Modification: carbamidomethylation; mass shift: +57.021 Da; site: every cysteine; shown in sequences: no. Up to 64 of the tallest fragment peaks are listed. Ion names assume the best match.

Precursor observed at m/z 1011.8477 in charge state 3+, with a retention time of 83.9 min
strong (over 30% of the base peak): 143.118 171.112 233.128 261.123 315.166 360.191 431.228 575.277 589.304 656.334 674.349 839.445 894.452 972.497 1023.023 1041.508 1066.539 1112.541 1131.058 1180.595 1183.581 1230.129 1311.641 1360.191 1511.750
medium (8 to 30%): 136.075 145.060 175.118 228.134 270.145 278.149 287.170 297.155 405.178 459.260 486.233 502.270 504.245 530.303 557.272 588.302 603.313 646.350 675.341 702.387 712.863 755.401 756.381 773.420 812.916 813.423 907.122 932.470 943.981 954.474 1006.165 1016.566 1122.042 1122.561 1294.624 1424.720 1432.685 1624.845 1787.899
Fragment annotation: 175.118 [y1 +R] | 502.270 [y5] | 589.304 [y6 +S] | 702.387 [y7 +I] | 839.445 [y8 +H] | 954.474 [y9 +D] | 1041.508 [y10 +S] | 1112.541 [y11 +A] | 1183.581 [y12 +A] | 1311.641 [y13 +Q] | 1424.720 [y14 +I] | 712.863 [y14^2+] | 1511.750 [y15 +S] | 756.381 [y15^2+] | 1624.845 [y16 +L] | 812.916 [y16^2+] | 1787.899 [y17 +Y] | 894.452 [y17^2+] | 943.981 [y18^2+ +V] | 972.497 [y19^2+ +G] | 1023.023 [y20^2+ +T] | 1066.539 [y21^2+ +S] | 1131.058 [y22^2+ +E] | 1180.595 [y23^2+ +V] | 1230.129 [y24^2+ +V] | 1360.191 [y26^2+ +PY] | 171.112 [b2 +AV] | 228.134 [b3 +G] | 315.166 [b4 +S] | 575.277 [b6 +PY] | 674.349 [b7 +V] | 773.420 [b8 +V] | 1294.624 [y13-NH3] | 1122.042 [y22-H2O^2+] | 297.155 [b4-H2O] | 557.272 [b6-H2O] | 755.401 [b8-H2O] | 143.118 [a2] | 287.170 [a4] | 646.350 [a7] | 1006.165 [p-NH3^3+] | 145.060 [internal GS] | 233.128 [internal PY-CO] | 261.123 [internal PY] | 360.191 [internal PYV] | 405.178 [internal GSPY] | 459.260 [internal PYVV] | 588.302 [internal PYVVE] | 136.075 [immonium Y] | 813.423 [y16^2+ M+1]
Peptide candidates:
- AVGSPYVVESTGVYLSIQAASDHISAGAQR: 99%
PTMs: none | Chemical formula: C132H209N37O45 | Share of listed intensity explained: 87% | Bonds covered: 24 of 29 | Protein: Glyceraldehyde-3-phosphate dehydrogenase, testis-specific (GAPDHS, O14556) | Location: 160-189 | Measured neutral mass: 3032.521 Da

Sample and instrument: The biological material was derived from Homo sapiens. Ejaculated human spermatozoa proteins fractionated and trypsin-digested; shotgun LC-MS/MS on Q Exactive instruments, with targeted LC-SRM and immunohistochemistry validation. Experimental condition: material: ejaculated spermatozoa. The enzyme used for digestion was trypsin. Fragmentation mode: HCD.